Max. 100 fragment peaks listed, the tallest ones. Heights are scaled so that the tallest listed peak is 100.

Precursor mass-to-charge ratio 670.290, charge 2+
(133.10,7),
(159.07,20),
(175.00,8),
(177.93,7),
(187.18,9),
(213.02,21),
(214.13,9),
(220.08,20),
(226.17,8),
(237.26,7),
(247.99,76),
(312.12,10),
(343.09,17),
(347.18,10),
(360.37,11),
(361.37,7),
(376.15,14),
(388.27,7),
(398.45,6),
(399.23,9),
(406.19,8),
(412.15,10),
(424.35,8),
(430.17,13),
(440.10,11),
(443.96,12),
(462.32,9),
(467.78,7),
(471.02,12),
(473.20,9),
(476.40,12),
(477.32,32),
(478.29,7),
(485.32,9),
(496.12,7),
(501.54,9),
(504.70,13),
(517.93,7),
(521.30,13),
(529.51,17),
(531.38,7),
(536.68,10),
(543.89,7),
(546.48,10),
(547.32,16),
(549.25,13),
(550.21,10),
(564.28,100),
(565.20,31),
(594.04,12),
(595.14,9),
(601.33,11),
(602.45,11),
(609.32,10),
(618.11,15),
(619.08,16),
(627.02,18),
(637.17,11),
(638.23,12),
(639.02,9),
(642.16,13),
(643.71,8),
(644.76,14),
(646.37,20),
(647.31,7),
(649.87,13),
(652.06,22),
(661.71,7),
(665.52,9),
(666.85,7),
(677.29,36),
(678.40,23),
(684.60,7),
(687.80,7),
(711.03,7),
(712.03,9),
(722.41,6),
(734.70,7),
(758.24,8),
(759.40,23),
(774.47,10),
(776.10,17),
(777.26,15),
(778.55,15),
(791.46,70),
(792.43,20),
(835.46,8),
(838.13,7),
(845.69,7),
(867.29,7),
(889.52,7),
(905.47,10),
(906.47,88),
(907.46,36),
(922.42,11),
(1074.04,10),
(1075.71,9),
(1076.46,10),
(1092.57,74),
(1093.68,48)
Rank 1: SC(+57.02)WDNLSTNSR
Estimated probability: 99%
Mods: carbamidomethylation on C2 | Chemical formula: C53H82N18O21S | Matched intensity: 47% | Bonds covered: 9 of 10 | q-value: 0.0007 | Neutral mass: 1338.565 Da | Residues the ladder does not order: N9-S10
Peak identities:
- immonium W, 159.07
- y1, 175.00
- a2, 220.08
- b2, 247.99
- y3, 376.15
- a3, 406.19
- y4, 477.32
- y4 iso1, 478.29
- a4, 521.30
- b4, 549.25
- y5, 564.28
- y5 iso1, 565.20
- y10++, 627.02
- y6, 677.29
- b6-H2O, 758.24
- y7, 791.46
- y7 iso1, 792.43
- y8-NH3, 889.52
- y8, 906.47
- y8 iso1, 907.46
- y9, 1092.57
- y9 iso1, 1093.68

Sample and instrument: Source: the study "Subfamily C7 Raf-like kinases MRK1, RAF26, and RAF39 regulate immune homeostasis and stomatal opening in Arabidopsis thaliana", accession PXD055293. The sample was sourced from Arabidopsis thaliana. Sample details: extract: anti-GFP immunoprecipitation. Proteins were subjected to digestion with trypsin. Recorded on Orbitrap Fusion. Fragments were measured at unit resolution, so match them within 0.5 m/z.